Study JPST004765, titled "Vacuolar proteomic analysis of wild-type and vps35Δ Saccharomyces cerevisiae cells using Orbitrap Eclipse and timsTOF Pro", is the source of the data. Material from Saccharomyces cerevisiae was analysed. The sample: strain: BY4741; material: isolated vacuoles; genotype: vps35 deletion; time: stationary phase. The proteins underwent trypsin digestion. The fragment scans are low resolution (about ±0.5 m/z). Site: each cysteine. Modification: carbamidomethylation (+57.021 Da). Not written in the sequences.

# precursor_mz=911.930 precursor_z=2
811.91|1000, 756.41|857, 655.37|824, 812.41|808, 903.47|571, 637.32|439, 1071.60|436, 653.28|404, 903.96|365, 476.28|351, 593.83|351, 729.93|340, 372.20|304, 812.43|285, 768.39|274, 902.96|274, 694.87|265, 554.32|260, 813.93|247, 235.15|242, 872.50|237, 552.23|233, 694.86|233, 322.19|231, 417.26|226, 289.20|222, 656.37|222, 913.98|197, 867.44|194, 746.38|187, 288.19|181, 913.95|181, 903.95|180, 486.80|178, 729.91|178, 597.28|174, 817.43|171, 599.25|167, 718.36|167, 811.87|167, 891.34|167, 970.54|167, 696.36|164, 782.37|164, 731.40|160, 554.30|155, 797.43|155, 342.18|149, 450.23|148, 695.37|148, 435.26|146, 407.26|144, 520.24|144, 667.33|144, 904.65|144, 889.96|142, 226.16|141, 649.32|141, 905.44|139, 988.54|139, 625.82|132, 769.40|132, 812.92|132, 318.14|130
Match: TVSFSDDTTLTTHQNR
ID confidence: very strong
Formula: C75H119N23O30
Calculated monoisotopic mass: 1821.8493 Da
Cleavages seen: 10 of 15
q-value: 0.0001
Protein: Glycosylphosphatidylinositol anchor biosynthesis protein 11 (GPI11, Q06636)
Residues: 14-29
Species: Saccharomyces cerevisiae
Neutral mass: 1821.845 Da
Order not shown by the fragments: T1-V2, S5-D6, T9-L10, H13-Q14, N15-R16
Peak annotations: 289.20 [y2], 554.32 [y4], 655.37 [y5], 756.41 [y6], 970.54 [y8], 1071.60 [y9], 593.83 [y10++], 811.91 [y14++], 288.19 [b3], 435.26 [b4], 637.32 [b6], 407.26 [a4], 417.26 [y3 or b4-H2O], 694.86 [y12++ or b13-H2O++], 902.96 [prec-H2O++], 656.37 [y5 iso1]